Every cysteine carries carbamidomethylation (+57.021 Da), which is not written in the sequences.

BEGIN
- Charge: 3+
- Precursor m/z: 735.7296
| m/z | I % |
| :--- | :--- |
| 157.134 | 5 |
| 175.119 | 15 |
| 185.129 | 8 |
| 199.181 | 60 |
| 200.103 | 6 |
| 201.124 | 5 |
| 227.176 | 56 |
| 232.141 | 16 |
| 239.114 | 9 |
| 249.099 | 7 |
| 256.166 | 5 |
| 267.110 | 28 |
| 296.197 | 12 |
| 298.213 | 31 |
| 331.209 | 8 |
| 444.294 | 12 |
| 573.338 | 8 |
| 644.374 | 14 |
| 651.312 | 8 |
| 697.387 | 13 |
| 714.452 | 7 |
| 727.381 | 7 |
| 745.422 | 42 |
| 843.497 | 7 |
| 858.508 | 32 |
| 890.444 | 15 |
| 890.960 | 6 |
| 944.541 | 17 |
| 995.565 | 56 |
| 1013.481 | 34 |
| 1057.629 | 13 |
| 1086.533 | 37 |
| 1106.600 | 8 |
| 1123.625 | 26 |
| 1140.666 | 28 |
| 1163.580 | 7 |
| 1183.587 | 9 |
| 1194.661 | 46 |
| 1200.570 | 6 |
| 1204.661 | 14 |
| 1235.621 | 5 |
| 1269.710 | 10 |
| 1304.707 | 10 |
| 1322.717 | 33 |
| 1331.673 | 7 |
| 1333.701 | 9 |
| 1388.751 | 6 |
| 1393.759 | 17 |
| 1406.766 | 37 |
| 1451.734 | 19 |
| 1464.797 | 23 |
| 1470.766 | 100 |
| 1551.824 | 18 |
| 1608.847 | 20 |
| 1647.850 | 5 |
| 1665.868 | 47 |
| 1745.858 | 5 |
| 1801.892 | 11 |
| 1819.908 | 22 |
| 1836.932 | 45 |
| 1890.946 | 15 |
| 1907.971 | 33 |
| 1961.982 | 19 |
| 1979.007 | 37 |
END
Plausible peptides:
#1 LLAAGNGGSAAQAQHLTAELVGR (0.99)
Modified residues: none
Elemental formula: C93H157N31O31
Mass error: +0.4 ppm
Bond coverage: 20 of 22
Observed mass: 2204.167 Da
Order not fixed by the main ion series: G5-N6
Interpreted peaks: a2 (199.181), b2 (227.176), y9 (995.565), y17 (1665.868), y11 (1194.661), y19 (1836.932), y7 (745.422), y21 (1979.007), y20 (1907.971), y12 (1322.717), y8 (858.508), b3 (298.213), y10 (1123.625), y14 (1464.797), y19-NH3 (1819.908), y16 (1608.847), y21-NH3 (1961.982), y15 (1551.824), y13 (1393.759), y2 (232.141), y20-NH3 (1890.946), y1 (175.119), y6 (644.374), y13++ (697.387), y4 (444.294), y12-H2O (1304.707), internal-LA (185.129), y5 (573.338), y10-NH3 (1106.600), y3 (331.209), internal-AQ (200.103), y17-H2O (1647.850), internal-LA-CO (157.134), internal-LAA (256.166)

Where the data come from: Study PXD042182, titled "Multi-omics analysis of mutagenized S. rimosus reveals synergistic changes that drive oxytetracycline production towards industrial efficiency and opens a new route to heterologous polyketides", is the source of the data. Sample origin: Streptomyces rimosus subsp. rimosus. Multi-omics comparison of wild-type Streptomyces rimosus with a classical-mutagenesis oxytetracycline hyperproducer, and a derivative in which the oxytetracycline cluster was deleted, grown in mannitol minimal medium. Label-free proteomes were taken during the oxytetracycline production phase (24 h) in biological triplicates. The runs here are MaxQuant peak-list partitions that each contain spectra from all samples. Proteolysis was carried out with trypsin. Instrument | Q Exactive HF. Note that fragments of known charge are reported as if singly charged.